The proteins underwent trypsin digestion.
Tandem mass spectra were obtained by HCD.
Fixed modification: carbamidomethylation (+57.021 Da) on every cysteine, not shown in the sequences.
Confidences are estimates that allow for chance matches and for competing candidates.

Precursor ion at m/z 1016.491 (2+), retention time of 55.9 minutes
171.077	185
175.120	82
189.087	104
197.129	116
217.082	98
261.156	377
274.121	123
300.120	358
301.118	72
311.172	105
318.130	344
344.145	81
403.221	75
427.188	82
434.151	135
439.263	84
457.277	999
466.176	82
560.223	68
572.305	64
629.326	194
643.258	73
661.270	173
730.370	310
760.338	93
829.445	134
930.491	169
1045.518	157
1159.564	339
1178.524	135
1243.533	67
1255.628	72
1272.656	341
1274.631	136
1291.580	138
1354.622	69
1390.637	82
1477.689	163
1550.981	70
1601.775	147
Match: TSEIDDVLNDTVTGDPVNK (firm, 99%)
Molecular formula: C84H138N22O36
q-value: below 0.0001
Matched peaks: 171.077 is b2-H2O; 189.087 is b2; 197.129 is int. PV; 217.082 is int. SE; 261.156 is y2; 300.120 is b3-H2O; 311.172 is int. PVN; 318.130 is b3; 344.145 is int. IDD; 457.277 is y4; 572.305 is y5; 629.326 is y6; 643.258 is b6-H2O; 661.270 is b6; 730.370 is y7; 760.338 is b7; 829.445 is y8; 930.491 is y9; 1045.518 is y10; 1159.564 is y11; 1255.628 is y12-NH3; 1272.656 is y12; 1601.775 is y15